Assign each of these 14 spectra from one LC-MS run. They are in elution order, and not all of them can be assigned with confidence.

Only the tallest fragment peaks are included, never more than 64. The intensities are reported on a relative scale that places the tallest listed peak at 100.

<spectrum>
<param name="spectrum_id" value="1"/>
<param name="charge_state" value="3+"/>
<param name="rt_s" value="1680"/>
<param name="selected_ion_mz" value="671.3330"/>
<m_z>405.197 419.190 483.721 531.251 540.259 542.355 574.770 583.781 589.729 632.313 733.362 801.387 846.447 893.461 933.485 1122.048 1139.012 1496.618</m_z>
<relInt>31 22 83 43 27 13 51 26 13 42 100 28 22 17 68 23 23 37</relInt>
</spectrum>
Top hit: DDLGKGGH[+57.0215]ELSLTTGNAGGR
Confidence in the match: 15%
Runners-up: DDLGK[+57.0215]GGHELSLTTGNAGGR (prob. 15%); anything else (prob. 70%)
Localization is not certain.
Peak assignments under the best match: 419.190 [b8²⁺], 483.721 [b9²⁺], 531.251 [b10-H2O²⁺], 540.259 [b10²⁺], 574.770 [b11-H2O²⁺], 583.781 [b11²⁺], 632.313 [y7], 733.362 [y8], 846.447 [y9], 933.485 [y10]

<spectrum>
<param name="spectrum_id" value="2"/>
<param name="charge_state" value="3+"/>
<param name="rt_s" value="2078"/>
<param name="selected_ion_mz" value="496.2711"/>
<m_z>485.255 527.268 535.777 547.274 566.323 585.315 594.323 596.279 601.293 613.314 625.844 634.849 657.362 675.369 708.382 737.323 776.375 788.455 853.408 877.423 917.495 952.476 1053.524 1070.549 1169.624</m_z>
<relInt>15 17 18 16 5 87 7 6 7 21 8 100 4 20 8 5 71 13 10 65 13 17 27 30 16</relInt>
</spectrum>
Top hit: AFVVH[+15.9949]ELKDDLGK
Confidence in the match: 90%
Peak assignments: 527.268 [y9-NH3²⁺], 535.777 [y9²⁺], 547.274 [y5], 585.315 [y10²⁺], 625.844 [y11-H2O²⁺], 634.849 [y11²⁺], 657.362 [y6-H2O], 675.369 [y6], 708.382 [y12²⁺], 788.455 [y7], 917.495 [y8], 1053.524 [y9-NH3], 1070.549 [y9], 1169.624 [y10]

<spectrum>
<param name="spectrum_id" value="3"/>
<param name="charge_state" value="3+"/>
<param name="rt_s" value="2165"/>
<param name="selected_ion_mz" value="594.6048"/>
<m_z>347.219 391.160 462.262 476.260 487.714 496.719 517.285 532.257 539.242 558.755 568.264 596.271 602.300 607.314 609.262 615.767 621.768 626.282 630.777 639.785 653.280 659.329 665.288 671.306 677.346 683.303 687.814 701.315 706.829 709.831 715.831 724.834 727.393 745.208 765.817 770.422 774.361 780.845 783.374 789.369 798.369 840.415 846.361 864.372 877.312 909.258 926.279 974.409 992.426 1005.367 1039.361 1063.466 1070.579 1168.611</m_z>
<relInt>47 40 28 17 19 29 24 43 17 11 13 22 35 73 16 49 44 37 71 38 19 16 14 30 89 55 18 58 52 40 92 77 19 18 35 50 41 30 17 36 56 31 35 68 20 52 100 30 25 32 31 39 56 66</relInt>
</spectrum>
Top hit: none found

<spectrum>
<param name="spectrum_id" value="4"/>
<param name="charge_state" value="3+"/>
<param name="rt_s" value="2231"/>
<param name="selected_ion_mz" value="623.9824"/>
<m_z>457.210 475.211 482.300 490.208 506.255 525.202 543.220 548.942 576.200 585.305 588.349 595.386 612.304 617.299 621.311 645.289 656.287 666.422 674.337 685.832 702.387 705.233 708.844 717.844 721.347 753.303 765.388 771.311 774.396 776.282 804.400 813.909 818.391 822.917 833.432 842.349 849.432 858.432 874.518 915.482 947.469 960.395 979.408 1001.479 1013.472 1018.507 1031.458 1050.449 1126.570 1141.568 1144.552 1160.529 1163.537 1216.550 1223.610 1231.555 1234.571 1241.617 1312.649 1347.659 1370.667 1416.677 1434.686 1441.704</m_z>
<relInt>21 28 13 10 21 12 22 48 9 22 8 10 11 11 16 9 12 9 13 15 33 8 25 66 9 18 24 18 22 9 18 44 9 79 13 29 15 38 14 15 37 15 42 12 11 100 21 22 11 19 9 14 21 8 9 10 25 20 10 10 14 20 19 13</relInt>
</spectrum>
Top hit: GPAPLSLALAHADIDEAGK with an aluminium ion in place of three protons (+23.958 Da); the site is not settled
Confidence in the match: 90%
Peak assignments: 482.300 [int. PLSLA], 490.208 [y9²⁺], 595.386 [int. PLSLAL], 656.287 [y6], 674.337 [y13²⁺], 708.844 [y14-H2O²⁺], 717.844 [y14²⁺], 753.303 [y7-H2O], 765.388 [y15-H2O²⁺], 771.311 [y7], 774.396 [y15²⁺], 813.909 [y16-H2O²⁺], 822.917 [y16²⁺], 842.349 [y8], 849.432 [y17-H2O²⁺], 858.432 [y17²⁺], 979.408 [y9], 1050.449 [y10], 1163.537 [y11], 1216.550 [y12-H2O], 1234.571 [y12], 1347.659 [y13], 1416.677 [y14-H2O], 1434.686 [y14]

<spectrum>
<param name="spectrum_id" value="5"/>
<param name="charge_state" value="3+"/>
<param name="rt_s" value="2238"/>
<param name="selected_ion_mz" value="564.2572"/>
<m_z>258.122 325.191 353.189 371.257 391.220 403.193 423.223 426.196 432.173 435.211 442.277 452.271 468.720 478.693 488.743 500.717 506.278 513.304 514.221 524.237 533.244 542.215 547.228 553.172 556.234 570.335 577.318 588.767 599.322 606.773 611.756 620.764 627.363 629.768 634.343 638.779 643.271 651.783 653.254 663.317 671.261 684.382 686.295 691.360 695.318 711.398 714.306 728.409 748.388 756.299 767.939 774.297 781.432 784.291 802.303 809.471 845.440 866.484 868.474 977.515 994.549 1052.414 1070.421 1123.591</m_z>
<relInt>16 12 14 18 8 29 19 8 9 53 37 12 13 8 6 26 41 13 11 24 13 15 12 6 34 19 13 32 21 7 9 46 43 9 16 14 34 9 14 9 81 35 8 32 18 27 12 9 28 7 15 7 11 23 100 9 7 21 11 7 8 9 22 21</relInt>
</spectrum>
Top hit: EQIFEMPTGGAAIM[+15.9949]R with an aluminium ion in place of three protons (+23.958 Da) (unlocalised)
Confidence in the match: 90%
Peak assignments: 442.277 [y4-CH4SO], 506.278 [y4], 542.215 [b4], 570.335 [y6-CH4SO], 577.318 [y5], 627.363 [y7-CH4SO], 634.343 [y6], 643.271 [a5], 653.254 [b5-H2O], 671.261 [b5], 691.360 [y7], 728.409 [y8-CH4SO], 784.291 [b6-H2O], 802.303 [b6]

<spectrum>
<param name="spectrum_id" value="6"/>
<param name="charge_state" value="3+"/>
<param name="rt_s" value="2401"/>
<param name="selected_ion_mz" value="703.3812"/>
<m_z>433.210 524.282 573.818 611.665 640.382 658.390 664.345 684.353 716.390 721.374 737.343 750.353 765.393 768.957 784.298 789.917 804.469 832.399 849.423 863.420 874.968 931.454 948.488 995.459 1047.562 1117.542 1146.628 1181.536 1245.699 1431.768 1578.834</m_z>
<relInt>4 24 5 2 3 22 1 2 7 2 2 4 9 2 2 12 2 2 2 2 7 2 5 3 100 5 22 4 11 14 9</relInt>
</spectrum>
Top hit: IVM[+15.9949]GLFGEVVPK[+57.0215]TVENFR
Confidence in the match: 75%
Runners-up: anything else (prob. 25%)
Peak assignments: 433.210 [int. FGEV], 524.282 [y8²⁺], 573.818 [y9²⁺], 664.345 [y5], 716.390 [y12²⁺], 765.393 [y6], 789.917 [y13²⁺], 874.968 [y15²⁺], 948.488 [y16²⁺], 1047.562 [y8], 1146.628 [y9], 1245.699 [y10], 1431.768 [y12], 1578.834 [y13]

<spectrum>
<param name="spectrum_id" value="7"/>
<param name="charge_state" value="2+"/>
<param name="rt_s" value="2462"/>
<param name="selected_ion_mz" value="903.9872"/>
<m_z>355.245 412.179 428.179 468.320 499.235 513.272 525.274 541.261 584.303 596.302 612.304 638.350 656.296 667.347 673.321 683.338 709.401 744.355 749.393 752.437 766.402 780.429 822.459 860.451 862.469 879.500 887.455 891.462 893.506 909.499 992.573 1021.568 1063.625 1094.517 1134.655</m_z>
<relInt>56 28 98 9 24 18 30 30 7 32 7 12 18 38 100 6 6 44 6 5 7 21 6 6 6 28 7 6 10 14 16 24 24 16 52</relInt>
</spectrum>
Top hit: IIQLPQGELAAPTNDIN
Confidence in the match: 90%
Peak assignments: 428.179 [int. PTND], 468.320 [b4], 541.261 [int. PTNDI], 596.302 [int. PQGELA], 656.296 [y6-NH3], 673.321 [y6], 744.355 [y7], 862.469 [b8-NH3], 879.500 [b8], 992.573 [b9], 1063.625 [b10], 1134.655 [b11]

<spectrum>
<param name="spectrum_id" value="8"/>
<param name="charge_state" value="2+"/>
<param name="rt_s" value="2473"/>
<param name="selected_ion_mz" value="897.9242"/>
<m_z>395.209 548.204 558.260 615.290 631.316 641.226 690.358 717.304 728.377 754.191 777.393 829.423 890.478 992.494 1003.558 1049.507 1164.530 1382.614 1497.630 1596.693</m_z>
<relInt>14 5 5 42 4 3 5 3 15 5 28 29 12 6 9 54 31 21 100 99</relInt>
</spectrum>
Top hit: VVVDW[+31.9898]DGYTIGYYGR
Confidence in the match: 90%
Peak assignments: 395.209 [y3], 548.204 [int. VDW[+31.9898]D], 558.260 [y4], 615.290 [y5], 631.316 [b5], 728.377 [y6], 829.423 [y7], 992.494 [y8], 1049.507 [y9], 1164.530 [y10], 1382.614 [y11], 1497.630 [y12], 1596.693 [y13]

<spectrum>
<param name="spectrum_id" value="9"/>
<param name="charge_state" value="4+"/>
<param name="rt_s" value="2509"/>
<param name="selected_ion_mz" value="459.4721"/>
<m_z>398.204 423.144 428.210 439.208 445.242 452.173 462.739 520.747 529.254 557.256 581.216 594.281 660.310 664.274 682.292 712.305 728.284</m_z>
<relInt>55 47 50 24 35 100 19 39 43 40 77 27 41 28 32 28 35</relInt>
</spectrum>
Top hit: AQVEEFYVITWNSPK + an aluminium ion in place of three protons (+23.958 Da) (site open)
Confidence in the match: 30%
Runners-up: anything else (prob. 70%)
Peak assignments: 428.210 [y4-NH3], 445.242 [y4], 452.173 [b4], 581.216 [b5], 728.284 [b6]

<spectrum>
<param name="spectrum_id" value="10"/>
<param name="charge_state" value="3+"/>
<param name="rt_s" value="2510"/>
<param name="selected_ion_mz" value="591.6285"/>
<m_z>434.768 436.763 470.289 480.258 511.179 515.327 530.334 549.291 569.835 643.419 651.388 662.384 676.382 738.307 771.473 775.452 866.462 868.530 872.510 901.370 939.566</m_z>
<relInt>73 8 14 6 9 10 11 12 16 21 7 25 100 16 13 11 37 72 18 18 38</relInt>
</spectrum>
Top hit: SGGLGDLNYPLISDVTK + an aluminium ion in place of three protons (+23.958 Da) (site open)
Confidence in the match: 40%
Runners-up: anything else (prob. 60%)
Peak assignments: 436.763 [y8²⁺], 511.179 [b6], 549.291 [y5], 662.384 [y6], 738.307 [b8], 775.452 [y7], 872.510 [y8], 901.370 [b9]

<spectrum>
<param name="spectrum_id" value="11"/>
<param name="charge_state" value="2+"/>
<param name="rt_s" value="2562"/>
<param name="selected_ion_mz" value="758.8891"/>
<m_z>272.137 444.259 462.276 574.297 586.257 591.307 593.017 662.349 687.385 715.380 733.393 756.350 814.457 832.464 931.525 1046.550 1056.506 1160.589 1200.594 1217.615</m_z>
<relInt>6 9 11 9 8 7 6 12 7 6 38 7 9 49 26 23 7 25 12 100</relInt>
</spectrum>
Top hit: DALGNDVVAAEW[+15.9949]LK
Confidence in the match: 75%
Runners-up: anything else (prob. 25%)
Peak assignments: 444.259 [y3-H2O], 462.276 [y3], 574.297 [y4-NH3], 586.257 [b6], 591.307 [y4], 662.349 [y5], 715.380 [y6-H2O], 733.393 [y6], 814.457 [y7-H2O], 832.464 [y7], 931.525 [y8], 1046.550 [y9], 1160.589 [y10], 1200.594 [y11-NH3], 1217.615 [y11]

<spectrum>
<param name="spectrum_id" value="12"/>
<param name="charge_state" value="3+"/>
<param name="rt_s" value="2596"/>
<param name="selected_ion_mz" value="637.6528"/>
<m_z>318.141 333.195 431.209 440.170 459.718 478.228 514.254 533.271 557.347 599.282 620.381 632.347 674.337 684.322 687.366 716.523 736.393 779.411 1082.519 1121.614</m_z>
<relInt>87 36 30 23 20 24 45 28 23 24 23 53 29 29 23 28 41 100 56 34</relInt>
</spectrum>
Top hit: STELPSTLDSTFVEAWK
Confidence in the match: 90%
Peak assignments: 333.195 [y2], 431.209 [b4], 514.254 [int. PSTLD], 533.271 [y4], 632.347 [y5], 779.411 [y6], 1082.519 [y9]

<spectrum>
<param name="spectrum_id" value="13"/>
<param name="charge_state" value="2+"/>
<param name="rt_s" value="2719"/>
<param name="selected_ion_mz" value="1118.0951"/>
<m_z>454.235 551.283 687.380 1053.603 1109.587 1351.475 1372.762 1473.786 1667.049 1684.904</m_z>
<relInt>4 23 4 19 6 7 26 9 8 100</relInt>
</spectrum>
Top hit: PPQLDPNTPSPIFAGSTGGLLR
Confidence in the match: 60%
Runners-up: anything else (prob. 40%)
Peak assignments: 551.283 [b5], 1109.587 [precursor-NH3²⁺], 1372.762 [y14], 1473.786 [y15], 1684.904 [y17]

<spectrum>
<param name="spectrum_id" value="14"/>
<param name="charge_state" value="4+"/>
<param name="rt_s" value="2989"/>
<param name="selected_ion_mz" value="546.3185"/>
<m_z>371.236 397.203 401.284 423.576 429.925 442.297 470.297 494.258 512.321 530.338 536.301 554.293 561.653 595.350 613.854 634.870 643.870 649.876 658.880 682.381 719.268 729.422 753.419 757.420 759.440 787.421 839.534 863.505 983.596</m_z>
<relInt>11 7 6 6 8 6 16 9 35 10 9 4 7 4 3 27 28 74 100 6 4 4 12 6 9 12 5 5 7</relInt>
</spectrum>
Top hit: IVTGVPDAIPVIGSPLVELLR + an aluminium ion in place of three protons (+23.958 Da) (site open)
Confidence in the match: 40%
Runners-up: anything else (prob. 60%)
Peak assignments: 371.236 [b4], 401.284 [y3], 470.297 [b5], 554.293 [y4], 649.876 [y12-H2O²⁺], 658.880 [y12²⁺], 682.381 [b7], 753.419 [b8], 863.505 [y7]

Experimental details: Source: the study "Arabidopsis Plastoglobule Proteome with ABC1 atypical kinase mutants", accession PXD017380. Organism: Arabidopsis thaliana. Recorded for this sample: strain: Col-0; time: 2.5 weeks growth; medium: soil, 16 hour photoperiod. Proteolysis was carried out with trypsin. The instrument in this experiment was Q Exactive.